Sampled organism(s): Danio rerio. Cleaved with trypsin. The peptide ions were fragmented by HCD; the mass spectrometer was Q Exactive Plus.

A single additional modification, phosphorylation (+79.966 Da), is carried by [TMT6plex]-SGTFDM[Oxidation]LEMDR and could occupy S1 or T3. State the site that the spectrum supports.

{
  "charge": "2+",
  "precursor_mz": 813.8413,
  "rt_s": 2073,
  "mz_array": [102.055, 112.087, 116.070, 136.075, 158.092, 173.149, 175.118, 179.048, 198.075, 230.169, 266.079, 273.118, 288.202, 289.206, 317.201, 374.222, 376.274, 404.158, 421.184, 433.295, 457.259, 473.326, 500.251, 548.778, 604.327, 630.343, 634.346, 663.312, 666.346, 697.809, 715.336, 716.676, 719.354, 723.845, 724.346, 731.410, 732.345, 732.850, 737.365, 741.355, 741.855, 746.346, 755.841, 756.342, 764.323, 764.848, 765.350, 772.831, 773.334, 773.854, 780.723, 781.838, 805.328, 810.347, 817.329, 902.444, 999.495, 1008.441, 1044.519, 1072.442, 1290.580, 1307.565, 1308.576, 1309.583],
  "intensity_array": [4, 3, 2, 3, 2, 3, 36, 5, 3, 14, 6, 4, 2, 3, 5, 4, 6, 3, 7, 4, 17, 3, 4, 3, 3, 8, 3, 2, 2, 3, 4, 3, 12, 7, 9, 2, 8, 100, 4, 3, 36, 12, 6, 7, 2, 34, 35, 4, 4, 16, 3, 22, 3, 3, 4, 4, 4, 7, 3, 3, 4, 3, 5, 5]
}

Looking at b1 at 317.201 and b2 at 374.222, the match is with T3, not with S1. The answer is T3, corresponding to [TMT6plex]-SGT[Phospho]FDM[Oxidation]LEMDR.

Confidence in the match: almost certain, 99%
What each peak is:
102.055  imm. E
112.087  imm. R-NH3
158.092  y1-NH3
175.118  y1
230.169  tag ion
273.118  y2-NH3
289.206  a1
317.201  b1
374.222  b2
404.158  y3-NH3
421.184  y3
457.259  b3-H3PO4
604.327  b4-H3PO4
663.312  y5
719.354  b5-H3PO4
746.346  y6-CH4SO
764.848  parent-H3PO4^2+
765.350  parent-H3PO4^2+ iso1
781.838  parent-CH4SO^2+
805.328  parent-NH3^2+
810.347  y6
817.329  b5
1008.441  y8-CH4SO
1072.442  y8